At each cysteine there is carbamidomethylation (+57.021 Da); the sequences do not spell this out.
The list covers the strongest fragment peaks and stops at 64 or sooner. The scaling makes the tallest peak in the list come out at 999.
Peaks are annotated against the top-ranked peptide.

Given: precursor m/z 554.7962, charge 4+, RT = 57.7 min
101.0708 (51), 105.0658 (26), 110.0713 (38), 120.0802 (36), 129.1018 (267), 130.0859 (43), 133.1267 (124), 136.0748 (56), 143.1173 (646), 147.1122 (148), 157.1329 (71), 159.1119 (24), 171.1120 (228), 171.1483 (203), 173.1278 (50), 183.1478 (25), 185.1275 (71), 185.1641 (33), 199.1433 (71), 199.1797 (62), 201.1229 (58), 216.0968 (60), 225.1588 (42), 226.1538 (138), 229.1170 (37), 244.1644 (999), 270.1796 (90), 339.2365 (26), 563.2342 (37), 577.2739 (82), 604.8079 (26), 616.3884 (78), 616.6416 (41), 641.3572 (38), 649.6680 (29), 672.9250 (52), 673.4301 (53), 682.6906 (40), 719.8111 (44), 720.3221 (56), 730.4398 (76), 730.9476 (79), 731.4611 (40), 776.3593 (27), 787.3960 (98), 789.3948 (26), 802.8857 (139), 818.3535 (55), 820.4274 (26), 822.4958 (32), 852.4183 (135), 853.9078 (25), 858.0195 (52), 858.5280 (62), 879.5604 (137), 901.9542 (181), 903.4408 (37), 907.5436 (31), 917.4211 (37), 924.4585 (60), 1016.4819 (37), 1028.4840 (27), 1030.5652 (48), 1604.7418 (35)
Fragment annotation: y1 147.1122 | y2 244.1644 | y6 820.4274 | y8 1030.5652 | y16^2 924.4585 | y16^3 616.6416 | y17^3 649.6680 | y18^3 682.6906 | b2 171.1120 | b3 270.1796 | y1-H2O 129.1018 | y1-NH3 130.0859 | y2-H2O 226.1538 | a2 143.1173 | internal VV-CO 171.1483 | internal VV 199.1433 | internal SQ 216.0968 | internal PIK 339.2365 | internal KFWD 577.2739 | imm. Q 101.0708 | imm. F 120.0802
Proposed sequence: GLVVSGSKDSQQPIKFWDPK, 90%
PTMs: none; Molecular formula: C101H158N26O30; Monoisotopic mass: 2215.1637 Da; Precursor error: -3.6 ppm; Share of listed intensity explained: 57%; Organism: Homo sapiens; Precursor neutral mass: 2215.156 Da

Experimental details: The sample under study is from Homo sapiens. The sample was digested using trypsin. Ions fragmented via HCD.